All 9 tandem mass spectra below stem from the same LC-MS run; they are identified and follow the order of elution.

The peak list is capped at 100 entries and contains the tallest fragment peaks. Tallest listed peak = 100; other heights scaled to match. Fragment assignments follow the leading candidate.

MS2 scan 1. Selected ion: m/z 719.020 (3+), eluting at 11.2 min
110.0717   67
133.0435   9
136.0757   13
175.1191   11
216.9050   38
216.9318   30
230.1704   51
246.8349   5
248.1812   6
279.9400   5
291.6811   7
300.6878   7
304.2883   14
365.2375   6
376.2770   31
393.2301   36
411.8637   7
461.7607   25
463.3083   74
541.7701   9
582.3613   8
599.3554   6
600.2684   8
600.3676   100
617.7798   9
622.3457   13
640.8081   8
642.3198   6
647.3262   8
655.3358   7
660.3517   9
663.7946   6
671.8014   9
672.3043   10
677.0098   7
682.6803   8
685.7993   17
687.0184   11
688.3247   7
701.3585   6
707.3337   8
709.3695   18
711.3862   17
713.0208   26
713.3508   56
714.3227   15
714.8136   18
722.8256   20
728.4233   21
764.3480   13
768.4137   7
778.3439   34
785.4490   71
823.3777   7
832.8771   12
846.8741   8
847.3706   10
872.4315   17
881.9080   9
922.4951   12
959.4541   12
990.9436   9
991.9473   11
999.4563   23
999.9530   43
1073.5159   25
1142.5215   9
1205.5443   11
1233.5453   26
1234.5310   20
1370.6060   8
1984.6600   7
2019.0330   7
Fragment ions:
| m/z | ion |
|---|---|
| 376.28 | y1 |
| 463.31 | y2 |
| 600.37 | y3 |
| 300.69 | y3++ |
| 728.42 | y4 |
| 785.45 | y5 |
| 922.50 | y6 |
| 461.76 | y6++ |
| 541.77 | y7++ |
| 642.32 | y9++ |
| 881.91 | y13++ |
| 393.23 | b1 |
| 622.35 | b3 |
| 709.37 | b4 |
| 872.43 | b5 |
| 959.45 | b6 |
| 1073.52 | b7 |
| 1233.55 | b8 |
| 1370.61 | b9 |
| 685.80 | b9++ |
| 714.32 | b10++ |
| 778.34 | b11++ |
| 846.87 | b12++ |
| 582.36 | y3-H2O |
| 291.68 | y3-H2O++ |
| 711.39 | y4-NH3 |
| 768.41 | y5-NH3 |
| 365.24 | a1 |
| 1205.54 | a8 |
| 713.02 | parent-H2O+++ |
| 713.35 | parent-NH3+++ |
| 110.07 | imm(H) |
| 133.04 | imm(C(cam)) |
| 136.08 | imm(Y) |
| 230.17 | whole tag |
| 847.37 | b12++ isotope |
Sequences that fit:
* (tmt)-YTQSYSNC(cam)HGQHSK(tmt), probability 99%
Elemental formula: C86[13C]8H141N25[15N]2O29S
Monoisotopic mass: 2154.0318 Da
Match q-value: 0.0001

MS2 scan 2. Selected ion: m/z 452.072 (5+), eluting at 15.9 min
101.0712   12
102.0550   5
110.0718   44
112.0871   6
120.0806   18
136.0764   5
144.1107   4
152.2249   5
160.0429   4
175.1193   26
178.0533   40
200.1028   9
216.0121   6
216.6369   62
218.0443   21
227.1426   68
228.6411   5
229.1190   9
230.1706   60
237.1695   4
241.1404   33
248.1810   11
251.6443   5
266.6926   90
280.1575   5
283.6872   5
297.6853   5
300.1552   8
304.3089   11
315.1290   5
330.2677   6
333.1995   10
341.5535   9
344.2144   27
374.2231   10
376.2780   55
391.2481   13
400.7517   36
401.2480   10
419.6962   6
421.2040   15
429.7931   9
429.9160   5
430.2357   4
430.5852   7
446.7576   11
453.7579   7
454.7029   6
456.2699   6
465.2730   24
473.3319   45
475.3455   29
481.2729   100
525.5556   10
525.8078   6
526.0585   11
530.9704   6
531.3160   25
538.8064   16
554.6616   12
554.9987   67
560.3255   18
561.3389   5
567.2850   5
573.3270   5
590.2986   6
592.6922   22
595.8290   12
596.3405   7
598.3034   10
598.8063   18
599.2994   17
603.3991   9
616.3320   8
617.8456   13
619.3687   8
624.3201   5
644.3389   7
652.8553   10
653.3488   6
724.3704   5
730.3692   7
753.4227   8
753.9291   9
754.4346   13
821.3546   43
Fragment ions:
| m/z | ion |
|---|---|
| 376.28 | y1 |
| 473.33 | y2 |
| 237.17 | y2++ |
| 560.33 | y5++ |
| 617.85 | y6++ |
| 531.32 | y7+++ |
| 555.00 | y8+++ |
| 592.69 | y9+++ |
| 344.21 | b2 |
| 481.27 | b3 |
| 241.14 | b3++ |
| 297.69 | b4++ |
| 333.20 | b5++ |
| 341.55 | b6+++ |
| 102.06 | imm(E) |
| 110.07 | imm(H) |
| 230.17 | whole tag |
Sequences that fit:
* (tmt)-GGHIAK(tmt)DC(cam)K(tmt)EPK(tmt), probability 99%
Elemental formula: C88[13C]16H174N22[15N]4O26S
Monoisotopic mass: 2255.3231 Da
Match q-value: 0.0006

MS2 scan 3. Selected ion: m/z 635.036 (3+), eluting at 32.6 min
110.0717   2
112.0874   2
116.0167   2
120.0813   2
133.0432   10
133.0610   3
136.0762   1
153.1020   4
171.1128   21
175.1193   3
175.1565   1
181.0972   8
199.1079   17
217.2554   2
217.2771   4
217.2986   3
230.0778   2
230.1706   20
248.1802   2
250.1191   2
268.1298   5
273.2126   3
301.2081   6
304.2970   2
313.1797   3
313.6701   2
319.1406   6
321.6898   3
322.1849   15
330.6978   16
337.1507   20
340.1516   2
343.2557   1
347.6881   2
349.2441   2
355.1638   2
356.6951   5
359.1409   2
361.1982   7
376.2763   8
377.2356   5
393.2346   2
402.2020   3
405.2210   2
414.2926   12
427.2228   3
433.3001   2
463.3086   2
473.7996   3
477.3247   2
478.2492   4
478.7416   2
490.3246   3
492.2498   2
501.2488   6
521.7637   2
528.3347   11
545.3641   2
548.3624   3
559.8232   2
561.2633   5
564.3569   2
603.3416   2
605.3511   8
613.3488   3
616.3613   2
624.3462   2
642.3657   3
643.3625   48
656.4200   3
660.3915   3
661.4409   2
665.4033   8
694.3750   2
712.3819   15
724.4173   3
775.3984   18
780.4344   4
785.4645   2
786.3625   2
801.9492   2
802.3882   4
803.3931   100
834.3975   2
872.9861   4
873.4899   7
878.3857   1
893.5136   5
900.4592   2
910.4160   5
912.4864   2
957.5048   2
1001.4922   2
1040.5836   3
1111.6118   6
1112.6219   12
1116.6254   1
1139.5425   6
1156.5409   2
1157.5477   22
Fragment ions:
| m/z | ion |
|---|---|
| 376.28 | y1 |
| 477.32 | y2 |
| 548.36 | y3 |
| 661.44 | y4 |
| 473.80 | y6++ |
| 559.82 | y8++ |
| 624.35 | y9++ |
| 801.95 | y12++ |
| 301.21 | b1 |
| 414.29 | b2 |
| 656.42 | b4 |
| 785.46 | b5 |
| 957.50 | b7 |
| 273.21 | a1 |
| 112.09 | imm(R-NH3) |
| 230.17 | whole tag |
Sequences that fit:
* (tmt)-AIIEEGDREIATK(tmt), probability 90%
Elemental formula: C77[13C]8H145N19[15N]2O27
Monoisotopic mass: 1902.0828 Da
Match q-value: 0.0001
Source protein: DnaJ heat shock protein family (Hsp40) member C13 (Dnajc13, A0A8I6AFJ7)
Apparently also in the isolation window: (tmt)-FIDTTSK(tmt), 2+, precursor 635.38. Ions: y2 463.31, b2 490.32, y3 564.36, b3 605.35, y4 665.40, y5 780.43, y6 893.51

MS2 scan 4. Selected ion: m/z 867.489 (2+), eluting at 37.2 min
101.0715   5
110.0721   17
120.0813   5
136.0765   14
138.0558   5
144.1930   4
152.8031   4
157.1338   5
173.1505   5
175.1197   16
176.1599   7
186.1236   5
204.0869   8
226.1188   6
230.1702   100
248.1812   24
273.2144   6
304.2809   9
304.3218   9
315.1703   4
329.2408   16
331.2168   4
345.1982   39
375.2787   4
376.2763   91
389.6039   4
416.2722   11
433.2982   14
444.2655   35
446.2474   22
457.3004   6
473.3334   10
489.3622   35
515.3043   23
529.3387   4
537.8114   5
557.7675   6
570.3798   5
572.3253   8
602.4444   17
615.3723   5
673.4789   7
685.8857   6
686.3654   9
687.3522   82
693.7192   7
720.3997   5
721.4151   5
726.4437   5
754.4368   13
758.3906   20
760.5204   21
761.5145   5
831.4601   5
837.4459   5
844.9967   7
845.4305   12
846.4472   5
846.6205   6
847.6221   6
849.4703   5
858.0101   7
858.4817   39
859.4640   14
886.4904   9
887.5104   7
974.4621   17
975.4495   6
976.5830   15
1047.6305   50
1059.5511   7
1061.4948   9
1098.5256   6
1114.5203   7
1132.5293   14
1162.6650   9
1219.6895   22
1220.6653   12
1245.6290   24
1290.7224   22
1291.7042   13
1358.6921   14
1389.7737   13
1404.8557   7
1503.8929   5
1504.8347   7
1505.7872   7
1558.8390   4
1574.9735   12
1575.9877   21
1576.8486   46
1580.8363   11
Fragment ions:
| m/z | ion |
|---|---|
| 376.28 | y1 |
| 489.36 | y2 |
| 602.44 | y3 |
| 673.48 | y4 |
| 760.52 | y5 |
| 976.58 | y7 |
| 1047.63 | y8 |
| 1162.67 | y9 |
| 1219.69 | y10 |
| 1290.72 | y11 |
| 1389.77 | y12 |
| 345.20 | b1 |
| 444.27 | b2 |
| 515.30 | b3 |
| 572.33 | b4 |
| 687.35 | b5 |
| 758.39 | b6 |
| 845.43 | b7 |
| 974.46 | b8 |
| 1061.49 | b9 |
| 1132.53 | b10 |
| 1245.63 | b11 |
| 1358.69 | b12 |
| 1114.52 | b10-H2O |
| 416.27 | a2 |
| 858.48 | parent-H2O++ |
| 230.17 | whole tag |
Sequences that fit:
* (tmt)-DVAGDASESALLK(tmt), probability 99%
Elemental formula: C69[13C]8H130N16[15N]2O26
Monoisotopic mass: 1732.9613 Da
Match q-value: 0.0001
Source protein: Sodium/potassium-transporting ATPase subunit alpha-3 (Atp1a3, P06687)

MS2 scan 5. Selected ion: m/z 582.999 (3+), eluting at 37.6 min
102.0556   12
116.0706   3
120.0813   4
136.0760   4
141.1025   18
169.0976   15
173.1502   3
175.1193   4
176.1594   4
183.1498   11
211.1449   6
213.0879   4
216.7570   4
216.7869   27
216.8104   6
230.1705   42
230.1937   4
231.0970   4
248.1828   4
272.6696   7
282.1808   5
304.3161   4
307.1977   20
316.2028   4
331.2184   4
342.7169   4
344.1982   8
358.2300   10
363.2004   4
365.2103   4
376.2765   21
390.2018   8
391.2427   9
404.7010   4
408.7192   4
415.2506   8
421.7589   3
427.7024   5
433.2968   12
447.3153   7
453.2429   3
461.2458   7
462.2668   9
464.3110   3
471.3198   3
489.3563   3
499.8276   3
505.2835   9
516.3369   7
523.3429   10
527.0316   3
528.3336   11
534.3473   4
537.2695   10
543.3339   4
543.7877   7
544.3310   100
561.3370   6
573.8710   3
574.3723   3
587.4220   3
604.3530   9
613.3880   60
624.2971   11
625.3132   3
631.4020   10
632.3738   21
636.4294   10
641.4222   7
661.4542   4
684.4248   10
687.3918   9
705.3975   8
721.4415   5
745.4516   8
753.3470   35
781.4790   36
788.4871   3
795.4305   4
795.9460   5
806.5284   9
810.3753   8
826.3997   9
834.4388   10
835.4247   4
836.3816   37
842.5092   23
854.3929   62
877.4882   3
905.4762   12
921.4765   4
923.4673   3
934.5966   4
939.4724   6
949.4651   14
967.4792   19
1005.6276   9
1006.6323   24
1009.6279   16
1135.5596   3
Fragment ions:
| m/z | ion |
|---|---|
| 175.12 | y1 |
| 363.20 | y3 |
| 462.27 | y4 |
| 561.34 | y5 |
| 632.37 | y6 |
| 745.45 | y7 |
| 842.51 | y8 |
| 421.76 | y8++ |
| 505.28 | b3 |
| 604.35 | b4 |
| 705.40 | b5 |
| 834.44 | b6 |
| 905.48 | b7 |
| 687.39 | b5-H2O |
| 877.49 | a7 |
| 102.06 | imm(E) |
| 230.17 | whole tag |
Sequences that fit:
* (tmt)-SSTVTEAPIAVVTSR, probability 90%
Elemental formula: C72[13C]4H132N19[15N]O26
Monoisotopic mass: 1745.9726 Da
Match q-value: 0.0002
Source protein: Serine/threonine-protein kinase Nek9 (Nek9, A0A8I6AQL7)

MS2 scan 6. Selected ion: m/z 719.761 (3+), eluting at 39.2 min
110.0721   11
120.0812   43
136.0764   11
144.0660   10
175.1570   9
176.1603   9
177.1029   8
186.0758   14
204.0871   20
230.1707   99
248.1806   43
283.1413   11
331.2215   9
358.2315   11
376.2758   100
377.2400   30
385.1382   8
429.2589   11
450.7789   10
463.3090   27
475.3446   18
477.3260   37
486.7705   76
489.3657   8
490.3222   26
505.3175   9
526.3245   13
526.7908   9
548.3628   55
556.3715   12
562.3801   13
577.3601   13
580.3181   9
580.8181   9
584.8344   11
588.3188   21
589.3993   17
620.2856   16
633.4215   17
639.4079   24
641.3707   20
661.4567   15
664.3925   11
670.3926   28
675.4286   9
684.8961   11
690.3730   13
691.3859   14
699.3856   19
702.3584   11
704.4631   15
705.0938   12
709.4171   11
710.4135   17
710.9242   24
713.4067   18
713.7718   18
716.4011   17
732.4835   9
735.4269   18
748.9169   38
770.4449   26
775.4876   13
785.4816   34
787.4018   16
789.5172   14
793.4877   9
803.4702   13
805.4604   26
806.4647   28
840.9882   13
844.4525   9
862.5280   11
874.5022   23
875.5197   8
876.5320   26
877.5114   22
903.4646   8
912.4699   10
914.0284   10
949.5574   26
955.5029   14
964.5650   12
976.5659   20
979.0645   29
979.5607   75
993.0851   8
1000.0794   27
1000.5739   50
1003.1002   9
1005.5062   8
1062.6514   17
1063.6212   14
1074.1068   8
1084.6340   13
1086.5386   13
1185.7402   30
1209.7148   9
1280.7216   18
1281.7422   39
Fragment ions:
| m/z | ion |
|---|---|
| 376.28 | y1 |
| 477.33 | y2 |
| 548.36 | y3 |
| 661.46 | y4 |
| 732.48 | y5 |
| 789.52 | y6 |
| 876.53 | y7 |
| 1185.74 | y10 |
| 785.48 | y13++ |
| 914.03 | y15++ |
| 331.22 | b1 |
| 588.32 | b3 |
| 429.26 | b5++ |
| 486.77 | b6++ |
| 584.83 | b8++ |
| 1281.74 | b9 |
| 641.37 | b9++ |
| 684.90 | b10++ |
| 713.41 | b11++ |
| 748.92 | b12++ |
| 805.46 | b13++ |
| 840.99 | b14++ |
| 358.23 | y5-NH3++ |
| 955.50 | b6-NH3 |
| 526.79 | b7-NH3++ |
| 230.17 | whole tag |
Sequences that fit:
* (tmt)-TQELRDPVLSGAIATK(tmt), probability 99%
Elemental formula: C89[13C]8H167N23[15N]2O29
Monoisotopic mass: 2156.2571 Da
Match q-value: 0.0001
Source protein: Choline/ethanolamine kinase (Chkb, O54783)
Apparently also in the isolation window: (tmt)-FLSSAAAVSK(tmt), 2+, precursor 719.94. Ions: y2 463.31, b2 490.32, y3 562.38, b3 577.36, b4 664.39, b5 735.43, y6 775.49, b6 806.46, y7 862.53, y8 949.56, b8 976.57

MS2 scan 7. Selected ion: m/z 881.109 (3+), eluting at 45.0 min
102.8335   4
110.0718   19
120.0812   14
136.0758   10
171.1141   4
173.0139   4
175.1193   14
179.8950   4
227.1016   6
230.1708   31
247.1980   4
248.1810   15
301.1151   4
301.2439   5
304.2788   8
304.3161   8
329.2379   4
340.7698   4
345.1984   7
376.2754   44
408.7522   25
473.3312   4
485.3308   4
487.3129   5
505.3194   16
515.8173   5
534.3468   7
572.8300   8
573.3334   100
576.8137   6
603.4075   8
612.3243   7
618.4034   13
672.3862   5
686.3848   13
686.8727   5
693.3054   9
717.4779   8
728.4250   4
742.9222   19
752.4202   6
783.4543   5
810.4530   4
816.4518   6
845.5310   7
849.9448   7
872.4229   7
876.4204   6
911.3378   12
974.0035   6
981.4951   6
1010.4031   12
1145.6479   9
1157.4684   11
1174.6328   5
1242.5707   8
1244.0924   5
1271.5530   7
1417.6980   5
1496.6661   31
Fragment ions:
| m/z | ion |
|---|---|
| 175.12 | y1 |
| 911.34 | y7 |
| 1010.40 | y8 |
| 1157.47 | y9 |
| 1496.67 | y12 |
| 408.75 | b3++ |
| 515.82 | b5++ |
| 1145.65 | b6 |
| 573.33 | b6++ |
| 686.38 | b8++ |
| 742.92 | b9++ |
| 816.45 | b10++ |
| 227.10 | int PE |
| 120.08 | imm(F) |
| 230.17 | whole tag |
Sequences that fit:
* (tmt)-K(tmt)NDTLDPELFVEC(cam)TEC(cam)GR, probability 90%
Elemental formula: C106[13C]8H183N27[15N]2O38S2
Monoisotopic mass: 2640.2929 Da
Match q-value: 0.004
Source protein: histone acetyltransferase (Ep300, A0ABK0LGW0)

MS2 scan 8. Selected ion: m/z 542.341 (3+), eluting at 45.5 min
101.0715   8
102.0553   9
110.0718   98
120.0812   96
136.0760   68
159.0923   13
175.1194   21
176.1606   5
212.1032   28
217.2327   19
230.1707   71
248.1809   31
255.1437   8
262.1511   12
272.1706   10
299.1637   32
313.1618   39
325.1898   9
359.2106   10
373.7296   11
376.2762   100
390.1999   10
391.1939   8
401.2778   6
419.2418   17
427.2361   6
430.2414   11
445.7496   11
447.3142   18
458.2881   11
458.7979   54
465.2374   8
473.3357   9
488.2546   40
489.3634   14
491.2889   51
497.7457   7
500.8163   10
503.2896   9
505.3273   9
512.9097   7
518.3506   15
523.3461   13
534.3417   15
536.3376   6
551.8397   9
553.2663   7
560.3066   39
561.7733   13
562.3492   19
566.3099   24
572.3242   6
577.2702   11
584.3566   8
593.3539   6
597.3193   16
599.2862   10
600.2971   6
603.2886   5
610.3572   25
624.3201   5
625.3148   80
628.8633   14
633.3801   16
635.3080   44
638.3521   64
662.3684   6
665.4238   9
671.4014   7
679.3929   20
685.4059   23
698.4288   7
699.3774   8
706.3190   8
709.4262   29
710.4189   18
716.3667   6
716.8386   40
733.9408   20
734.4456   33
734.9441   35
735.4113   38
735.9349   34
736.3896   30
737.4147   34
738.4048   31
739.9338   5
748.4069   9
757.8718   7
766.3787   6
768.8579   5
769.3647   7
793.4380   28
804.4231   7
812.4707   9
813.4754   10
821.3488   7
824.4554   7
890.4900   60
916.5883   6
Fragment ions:
| m/z | ion |
|---|---|
| 376.28 | y1 |
| 523.35 | y2 |
| 709.43 | y3 |
| 824.46 | y4 |
| 916.59 | b4 |
| 458.80 | b4++ |
| 551.84 | b5++ |
| 536.34 | parent-H2O+++ |
| 120.08 | imm(F) |
| 159.09 | imm(W) |
| 230.17 | whole tag |
Sequences that fit:
* (tmt)-K(tmt)LTDWFK(tmt), probability 95%
Elemental formula: C70[13C]12H128N13[15N]3O17
Monoisotopic mass: 1623.9957 Da
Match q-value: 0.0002
Apparently also in the isolation window: (tmt)-EEHLPNLFFPR, 3+, precursor 543.30. Ions: y1 175.12, y2 272.17, y3 419.24, b2 488.25, y4 566.31, b3 625.31, y5 679.39, b4 738.40, y6 793.44, y7 890.49

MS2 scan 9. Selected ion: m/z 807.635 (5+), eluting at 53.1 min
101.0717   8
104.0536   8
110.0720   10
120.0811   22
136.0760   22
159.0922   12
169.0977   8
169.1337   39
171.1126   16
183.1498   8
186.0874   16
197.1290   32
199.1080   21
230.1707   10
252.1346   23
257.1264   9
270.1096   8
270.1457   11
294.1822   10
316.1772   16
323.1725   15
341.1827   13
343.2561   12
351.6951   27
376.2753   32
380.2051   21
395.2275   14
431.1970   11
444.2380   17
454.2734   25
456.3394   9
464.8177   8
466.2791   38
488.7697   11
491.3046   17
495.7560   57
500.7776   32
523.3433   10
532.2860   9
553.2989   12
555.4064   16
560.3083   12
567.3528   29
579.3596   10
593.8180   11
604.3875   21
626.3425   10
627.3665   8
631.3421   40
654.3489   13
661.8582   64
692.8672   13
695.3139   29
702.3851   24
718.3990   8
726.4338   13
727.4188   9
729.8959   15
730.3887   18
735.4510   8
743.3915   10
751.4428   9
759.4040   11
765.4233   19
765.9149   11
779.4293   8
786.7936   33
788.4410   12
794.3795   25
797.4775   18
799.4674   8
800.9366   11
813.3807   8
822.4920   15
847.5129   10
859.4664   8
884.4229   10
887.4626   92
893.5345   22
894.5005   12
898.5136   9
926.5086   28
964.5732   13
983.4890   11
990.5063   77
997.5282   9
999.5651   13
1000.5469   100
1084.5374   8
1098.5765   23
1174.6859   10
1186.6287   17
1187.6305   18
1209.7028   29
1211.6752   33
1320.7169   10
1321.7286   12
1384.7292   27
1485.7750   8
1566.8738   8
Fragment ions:
| m/z | ion |
|---|---|
| 695.31 | y6 |
| 794.38 | y7 |
| 990.51 | y9 |
| 495.76 | y9++ |
| 1186.63 | y11 |
| 593.82 | y11++ |
| 1384.73 | y13 |
| 692.87 | y13++ |
| 1485.78 | y14 |
| 743.39 | y14++ |
| 560.31 | b3 |
| 631.34 | b4 |
| 702.39 | b5 |
| 759.40 | b6 |
| 887.46 | b7 |
| 1000.55 | b8 |
| 730.39 | y7-CH4SO |
| 926.51 | y9-CH4SO |
| 859.47 | a7 |
| 252.13 | int PAT-H2O |
| 257.13 | int AGQ |
| 270.11 | int PDG |
| 270.15 | int PAT |
| 294.18 | int PVP |
| 341.18 | int PATA |
| 395.23 | int PTPV |
| 431.20 | int PTMT |
| 553.30 | int PDGLAV |
| 567.35 | int PATALL |
| 101.07 | imm(Q) |
| 104.05 | imm(M) |
| 230.17 | whole tag |
| 1187.63 | y11 isotope |
Sequences that fit:
* (tmt)-AMQAAGQIPATALLPTMTPDGLAVTPTPVPVVGSQM(ox)TR, probability 90%
Elemental formula: C173[13C]4H298N45[15N]O54S3
Monoisotopic mass: 4033.1253 Da
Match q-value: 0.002
Source protein: Splicing factor U2AF subunit (U2af2, F2Z3T9)

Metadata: The sample was obtained from Rattus norvegicus. Conditions of this sample: material: adenohypophysis; multiplexed conditions: negative control and GnRH (gonadorelin) treated. Enzymatic digestion was performed using trypsin. Precursors were fragmented using HCD; instrument: Q Exactive HF.